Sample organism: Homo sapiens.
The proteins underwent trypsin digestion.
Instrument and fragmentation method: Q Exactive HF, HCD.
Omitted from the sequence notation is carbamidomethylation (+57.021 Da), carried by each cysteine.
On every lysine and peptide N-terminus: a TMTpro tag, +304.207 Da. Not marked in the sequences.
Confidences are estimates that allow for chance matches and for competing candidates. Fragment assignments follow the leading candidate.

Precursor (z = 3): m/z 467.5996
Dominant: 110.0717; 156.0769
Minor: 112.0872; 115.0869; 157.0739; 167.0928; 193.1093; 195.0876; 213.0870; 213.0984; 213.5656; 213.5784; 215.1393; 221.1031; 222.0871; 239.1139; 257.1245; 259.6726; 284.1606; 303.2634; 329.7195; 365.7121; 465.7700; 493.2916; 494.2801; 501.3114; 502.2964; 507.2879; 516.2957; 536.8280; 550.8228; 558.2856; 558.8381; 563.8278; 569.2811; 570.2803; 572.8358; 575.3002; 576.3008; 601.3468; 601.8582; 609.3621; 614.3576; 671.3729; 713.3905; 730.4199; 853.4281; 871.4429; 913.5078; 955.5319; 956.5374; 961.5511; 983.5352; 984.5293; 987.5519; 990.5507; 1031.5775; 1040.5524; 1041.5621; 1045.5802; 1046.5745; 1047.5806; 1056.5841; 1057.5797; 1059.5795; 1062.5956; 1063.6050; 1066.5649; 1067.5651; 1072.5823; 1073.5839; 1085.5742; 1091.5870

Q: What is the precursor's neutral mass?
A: (m/z − 1.00728) × 3 = 1399.777 Da.

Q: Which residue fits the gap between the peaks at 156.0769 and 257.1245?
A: The gap comes to 101.0476. The residue that fits is threonine (T), residue mass 101.0477.

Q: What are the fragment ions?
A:
156.0769: y1 +H
257.1245: y2 +T
558.2856: y5 +STL
671.3729: y6 +L
259.6726: b2++ +GR
730.4199: b4 +PD
365.7121: b4++
465.7700: b6++ +LS
1031.5775: b7 +T
516.2957: b7++
572.8358: b8++ +L
239.1139: y2-H2O
501.3114: b2-NH3
713.3905: b4-NH3
913.5078: b6-NH3
507.2879: b7-H2O++
563.8278: b8-H2O++
614.3576: b9-H2O++
213.0870: internal PD
215.1393: internal TL
110.0717: Imm-H
112.0872: Imm-R-NH3

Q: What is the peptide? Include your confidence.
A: GRPDLSTLTH (confident)

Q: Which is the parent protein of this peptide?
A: HIRA-interacting protein 3 (HIRIP3, Q9BW71), residues 17 to 26.